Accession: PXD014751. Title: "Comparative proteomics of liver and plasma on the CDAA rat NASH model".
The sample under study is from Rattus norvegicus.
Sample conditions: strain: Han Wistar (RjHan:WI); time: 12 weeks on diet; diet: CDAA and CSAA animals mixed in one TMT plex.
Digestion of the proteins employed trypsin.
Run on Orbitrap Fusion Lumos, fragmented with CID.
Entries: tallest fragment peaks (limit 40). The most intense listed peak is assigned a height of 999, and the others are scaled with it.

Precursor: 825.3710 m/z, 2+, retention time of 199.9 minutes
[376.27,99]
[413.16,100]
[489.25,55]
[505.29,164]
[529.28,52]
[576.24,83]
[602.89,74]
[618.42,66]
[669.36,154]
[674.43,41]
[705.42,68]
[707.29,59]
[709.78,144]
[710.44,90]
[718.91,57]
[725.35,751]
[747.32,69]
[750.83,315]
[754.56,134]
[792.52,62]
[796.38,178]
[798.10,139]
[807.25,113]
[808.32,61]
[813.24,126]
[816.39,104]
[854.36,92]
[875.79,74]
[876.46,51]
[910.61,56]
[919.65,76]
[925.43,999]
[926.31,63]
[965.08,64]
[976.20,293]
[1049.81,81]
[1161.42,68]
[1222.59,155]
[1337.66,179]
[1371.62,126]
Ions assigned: 854.36 = y7, 1161.42 = y9 +C[+57.0215]F, 796.38 = b5, 925.43 = b6 +E, 1222.59 = b9 +PSL, 1337.66 = b10 +D, 707.29 = y6-H2O, 816.39 = prec-H2O++
ID: [+229.1629]-TSAC[+57.0215]FEPSLDYM, probability 85%; else something else, probability 15%
Calculated mass: 1648.7316 Da | Share of listed intensity explained: 32% | Cleavages seen: 5 of 11 | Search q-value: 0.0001 | From protein: Carbamoyl-phosphate synthase [ammonia], mitochondrial (Cps1, P07756) | Protein positions: 758-769 | Organism: Rattus norvegicus | Measured neutral mass: 1648.727 Da | Termini: one end was not made by the enzyme | Stretches of unproven order: T1-A3, C4-F5, P7-L9, Y11-M12